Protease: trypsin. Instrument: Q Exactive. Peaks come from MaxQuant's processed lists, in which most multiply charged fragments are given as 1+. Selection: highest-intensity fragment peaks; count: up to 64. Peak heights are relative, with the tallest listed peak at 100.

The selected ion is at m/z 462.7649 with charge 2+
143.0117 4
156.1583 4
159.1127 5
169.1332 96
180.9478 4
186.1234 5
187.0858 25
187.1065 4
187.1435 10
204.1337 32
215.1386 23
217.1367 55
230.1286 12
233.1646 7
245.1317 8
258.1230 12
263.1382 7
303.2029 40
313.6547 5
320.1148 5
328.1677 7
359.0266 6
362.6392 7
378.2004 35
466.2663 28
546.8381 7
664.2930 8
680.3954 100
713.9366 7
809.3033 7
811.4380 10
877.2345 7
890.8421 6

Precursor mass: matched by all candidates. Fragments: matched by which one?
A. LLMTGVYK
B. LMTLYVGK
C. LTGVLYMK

B

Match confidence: 99%
Peak labels: 186.1234 y2-H2O, 187.1065 y2-NH3, 187.1435 int(TL-CO), 204.1337 y2, 215.1386 int(TL), 217.1367 a2, 245.1317 b2, 263.1382 int(YV), 303.2029 y3, 328.1677 b3-H2O, 378.2004 int(TLY), 466.2663 y4, 680.3954 y6, 811.4380 y7